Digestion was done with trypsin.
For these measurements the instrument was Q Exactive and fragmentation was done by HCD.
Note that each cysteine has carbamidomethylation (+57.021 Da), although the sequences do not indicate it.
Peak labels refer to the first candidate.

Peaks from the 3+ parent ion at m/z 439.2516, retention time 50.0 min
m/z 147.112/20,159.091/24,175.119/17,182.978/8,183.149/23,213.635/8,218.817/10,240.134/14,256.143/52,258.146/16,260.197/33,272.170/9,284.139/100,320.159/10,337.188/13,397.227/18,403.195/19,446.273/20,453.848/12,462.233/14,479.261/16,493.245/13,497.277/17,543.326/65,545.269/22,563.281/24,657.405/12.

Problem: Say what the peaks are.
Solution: 147.112 y1; 159.091 imm. W; 240.134 b2-18; 256.143 int(PW-28); 258.146 b2; 260.197 y2; 272.170 y4^2; 284.139 int(PW); 403.195 int(AAYP); 446.273 y3; 543.326 y4; 545.269 b5-18; 563.281 b5

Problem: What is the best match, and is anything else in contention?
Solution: EKAAYPLPWLK
Probability correct: 99%

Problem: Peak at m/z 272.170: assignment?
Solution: It is y4^2 at m/z 272.170: the last 4 residues (PWLK), charge 2+.

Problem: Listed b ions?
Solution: b2 and b5.

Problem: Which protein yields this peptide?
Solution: Glycine cleavage system P protein (MMYC01_201293, A0A175WEY8), residues 1043 to 1053.